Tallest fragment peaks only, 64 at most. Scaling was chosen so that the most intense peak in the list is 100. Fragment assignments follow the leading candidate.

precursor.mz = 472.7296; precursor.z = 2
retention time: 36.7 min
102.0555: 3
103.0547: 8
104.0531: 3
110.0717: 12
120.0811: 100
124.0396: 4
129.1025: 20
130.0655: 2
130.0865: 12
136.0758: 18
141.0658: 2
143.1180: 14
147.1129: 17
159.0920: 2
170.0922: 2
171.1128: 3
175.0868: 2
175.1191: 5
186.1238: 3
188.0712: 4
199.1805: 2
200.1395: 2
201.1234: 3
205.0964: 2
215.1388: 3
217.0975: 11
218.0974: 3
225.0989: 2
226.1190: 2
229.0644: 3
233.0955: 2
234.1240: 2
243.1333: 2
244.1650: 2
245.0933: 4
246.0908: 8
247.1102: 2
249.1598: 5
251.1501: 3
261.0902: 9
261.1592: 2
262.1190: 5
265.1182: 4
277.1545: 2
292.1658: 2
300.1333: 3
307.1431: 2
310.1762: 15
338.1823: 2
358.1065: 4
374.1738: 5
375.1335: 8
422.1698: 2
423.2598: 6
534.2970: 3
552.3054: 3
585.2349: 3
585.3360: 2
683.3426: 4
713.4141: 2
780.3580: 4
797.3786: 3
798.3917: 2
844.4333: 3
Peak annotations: imm E at 102.0555; imm M at 104.0531; imm F at 120.0811; y1-H2O at 129.1025; y1-NH3 at 130.0865; imm Y at 136.0758; y1 at 147.1129; internal EL-CO at 215.1388; internal NM-CO at 218.0974; internal ME-CO at 233.0955; a2 at 234.1240; internal EL at 243.1333; b2-NH3 at 245.0933; internal NM at 246.0908; internal LY-CO at 249.1598; internal ME at 261.0902; b2 at 262.1190; internal LY at 277.1545; y2-H2O at 292.1658; y2 at 310.1762; internal MEL at 374.1738; internal NME at 375.1335; y3 at 423.2598; y4-H2O at 534.2970; y4 at 552.3054; y5 at 683.3426; y6-NH3 at 780.3580; y6 at 797.3786
Rank 1: FNMELYK (99%)
PTMs: none; Theoretical neutral mass: 943.4473 Da; Explained intensity: 69%; From protein: Netrin-1 (NTN1, O95631); Location: 352-358; Protein's organism: Homo sapiens; Observed mass: 943.445 Da; Order taken from the database: none

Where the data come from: Material from Homo sapiens was analysed. Recorded for this sample: material: cell culture supernatant; extract: secreted protein fraction; treatment: interleukin 1-beta; method: data-dependent LC-MS/MS, Q Exactive, label-free. Protease: trypsin. Method used for fragmentation: HCD.